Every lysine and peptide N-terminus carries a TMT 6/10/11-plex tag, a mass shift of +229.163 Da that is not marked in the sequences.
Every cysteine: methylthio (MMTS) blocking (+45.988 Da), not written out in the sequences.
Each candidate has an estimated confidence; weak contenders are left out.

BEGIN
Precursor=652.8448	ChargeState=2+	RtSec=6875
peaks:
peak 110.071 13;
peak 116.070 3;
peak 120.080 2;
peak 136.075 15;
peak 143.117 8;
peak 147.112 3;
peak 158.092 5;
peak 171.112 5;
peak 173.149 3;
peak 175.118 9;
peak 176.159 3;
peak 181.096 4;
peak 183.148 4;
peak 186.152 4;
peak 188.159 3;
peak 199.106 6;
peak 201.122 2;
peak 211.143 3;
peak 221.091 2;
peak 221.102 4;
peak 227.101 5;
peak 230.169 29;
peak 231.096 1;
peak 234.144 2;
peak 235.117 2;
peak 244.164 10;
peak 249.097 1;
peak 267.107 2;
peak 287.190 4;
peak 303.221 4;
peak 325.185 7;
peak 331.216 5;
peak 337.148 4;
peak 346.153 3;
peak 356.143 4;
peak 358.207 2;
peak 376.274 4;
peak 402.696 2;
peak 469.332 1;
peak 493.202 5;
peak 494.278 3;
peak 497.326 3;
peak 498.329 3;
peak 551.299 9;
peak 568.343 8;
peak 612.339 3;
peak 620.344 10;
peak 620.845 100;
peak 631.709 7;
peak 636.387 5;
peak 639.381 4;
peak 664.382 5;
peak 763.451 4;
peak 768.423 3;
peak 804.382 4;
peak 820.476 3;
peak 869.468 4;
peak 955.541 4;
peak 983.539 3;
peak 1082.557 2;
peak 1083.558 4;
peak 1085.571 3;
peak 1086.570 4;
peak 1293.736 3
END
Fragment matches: 175.118: y1+ +R, 331.216: b1+ +T, 494.278: b2+ +Y, 551.299: b3+ +G, 664.382: b4+ +L, 763.451: b5+ +V, 820.476: b6+ +G, 983.539: b7+ +Y, 158.092: y1-NH3+, 303.221: a1+, 636.387: a4+, 955.541: a7+, 620.845: precursor-CH4SO++, 136.075: immonium Y, 230.169: whole tag
Candidates, best first:
* TYGLVGYM[+15.9949]R - confident
Modifications: oxidation on M8
Chemical formula: C56[13C]4H94N13[15N]O16S
Precursor error: -3.6 ppm
Share of listed intensity explained: 52%
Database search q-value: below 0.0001
Precursor neutral mass: 1303.675 Da
Order taken from the database: none

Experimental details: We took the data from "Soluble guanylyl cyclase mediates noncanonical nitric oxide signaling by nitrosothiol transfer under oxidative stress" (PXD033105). Organisms in this study: Mus musculus and Rattus norvegicus. Digested with trypsin. Instrument for these spectra: Q Exactive HF.